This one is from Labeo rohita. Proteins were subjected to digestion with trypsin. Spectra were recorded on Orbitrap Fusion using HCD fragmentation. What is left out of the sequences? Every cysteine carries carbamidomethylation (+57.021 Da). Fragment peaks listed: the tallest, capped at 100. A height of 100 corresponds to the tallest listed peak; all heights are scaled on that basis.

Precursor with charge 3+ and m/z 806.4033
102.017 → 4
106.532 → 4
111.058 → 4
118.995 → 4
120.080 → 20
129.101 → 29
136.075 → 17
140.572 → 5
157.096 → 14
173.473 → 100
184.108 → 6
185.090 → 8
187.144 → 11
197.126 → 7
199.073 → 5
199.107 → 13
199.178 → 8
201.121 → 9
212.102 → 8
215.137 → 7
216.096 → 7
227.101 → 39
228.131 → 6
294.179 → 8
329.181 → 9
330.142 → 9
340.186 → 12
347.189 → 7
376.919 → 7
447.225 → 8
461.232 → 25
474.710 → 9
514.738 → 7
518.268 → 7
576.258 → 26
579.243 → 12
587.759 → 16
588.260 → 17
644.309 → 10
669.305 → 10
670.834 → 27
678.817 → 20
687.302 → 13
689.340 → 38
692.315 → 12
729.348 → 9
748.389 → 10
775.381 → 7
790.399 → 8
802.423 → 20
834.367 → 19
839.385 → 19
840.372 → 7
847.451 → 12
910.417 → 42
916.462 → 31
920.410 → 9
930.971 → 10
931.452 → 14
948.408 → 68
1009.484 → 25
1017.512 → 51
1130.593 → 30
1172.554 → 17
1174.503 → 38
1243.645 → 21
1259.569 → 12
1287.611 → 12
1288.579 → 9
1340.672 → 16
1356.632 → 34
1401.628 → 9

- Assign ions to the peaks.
  120.080 (immonium F); 129.101 (y1-18); 329.181 (y3-18); 340.186 (PEI internal); 347.189 (y3); 461.232 (y5); 474.710 (b8(2+)); 576.258 (y6); 579.243 (b10-17(2+)); 587.759 (b10(2+)); 588.260 (b10(2+) isotope); 687.302 (b6); 689.340 (y7); 802.423 (y8); 834.367 (b7); 916.462 (y9); 920.410 (a8); 948.408 (b8); 1017.512 (y10); 1130.593 (y11); 1174.503 (b10)

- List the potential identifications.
  1. ERENASFNPEILTNILDGGAEK | secure, 99%

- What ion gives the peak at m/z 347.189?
  The peak at m/z 347.189 belongs to y3, i.e. the last 3 residues (AEK), charge 1+.

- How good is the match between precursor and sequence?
  The error is +0.4 ppm, given a calculated m/z of 806.4030.

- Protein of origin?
  Acyl-coenzyme A oxidase (H4Q32_011987, A0ABQ8MKT5), residues 8 to 29 (shared; other genes: 1).